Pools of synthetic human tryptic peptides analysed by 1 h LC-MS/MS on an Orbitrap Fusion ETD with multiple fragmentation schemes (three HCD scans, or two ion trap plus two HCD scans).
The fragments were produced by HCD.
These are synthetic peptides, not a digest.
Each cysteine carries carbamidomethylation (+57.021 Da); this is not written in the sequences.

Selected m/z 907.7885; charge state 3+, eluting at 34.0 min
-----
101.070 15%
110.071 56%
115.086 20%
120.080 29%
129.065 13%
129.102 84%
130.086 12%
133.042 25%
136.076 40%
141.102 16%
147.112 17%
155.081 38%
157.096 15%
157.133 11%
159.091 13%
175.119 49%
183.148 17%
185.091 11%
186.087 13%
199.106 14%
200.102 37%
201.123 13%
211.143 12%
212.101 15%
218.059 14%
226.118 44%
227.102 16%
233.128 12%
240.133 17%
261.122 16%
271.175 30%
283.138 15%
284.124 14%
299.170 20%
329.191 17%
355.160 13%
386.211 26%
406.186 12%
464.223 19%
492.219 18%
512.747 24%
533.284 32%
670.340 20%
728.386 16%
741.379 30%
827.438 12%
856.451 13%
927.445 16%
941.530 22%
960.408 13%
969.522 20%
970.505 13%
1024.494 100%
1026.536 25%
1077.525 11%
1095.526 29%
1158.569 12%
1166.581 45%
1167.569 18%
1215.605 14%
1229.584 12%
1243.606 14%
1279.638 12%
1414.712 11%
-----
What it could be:
* AAGVLCRQLGCGQALAAPGEAHFGPGR (confidence 99%)
Modifications: only the fixed ones
Formula: C115H185N39O34S2
Monoisotopic mass: 2720.3388 Da
Error: +1.8 ppm
Explained intensity: 76%
Bond coverage: 18 of 26
Stretches of unproven order: A1-G3, L5-R7, C11-G12, Q13-A14, G19-E20, P25-G26
Peak labels:
- 175.119: y1
- 329.191: y3
- 386.211: y4
- 533.284: y5
- 670.340: y6
- 741.379: y7
- 927.445: y9
- 464.223: y9 2+
- 1024.494: y10
- 512.747: y10 2+
- 1095.526: y11
- 1166.581: y12
- 1279.638: y13
- 200.102: b3
- 299.170: b4
- 728.386: b7
- 856.451: b8
- 969.522: b9
- 1026.536: b10
- 1243.606: b12
- 1077.525: y11-H2O
- 115.086: a2
- 271.175: a4
- 941.530: a9
- 1215.605: a12
- 129.065: AG internal
- 129.102: GV-CO internal
- 155.081: PG internal
- 157.096: GV internal
- 186.087: GQ internal
- 212.101: GPG internal
- 218.059: GC internal
- 226.118: APG internal
- 240.133: AAP internal
- 284.124: PGE internal
- 355.160: APGE internal
- 492.219: PGEAH internal
- 101.070: immonium Q
- 110.071: immonium H
- 120.080: immonium F
- 133.042: immonium C(cam)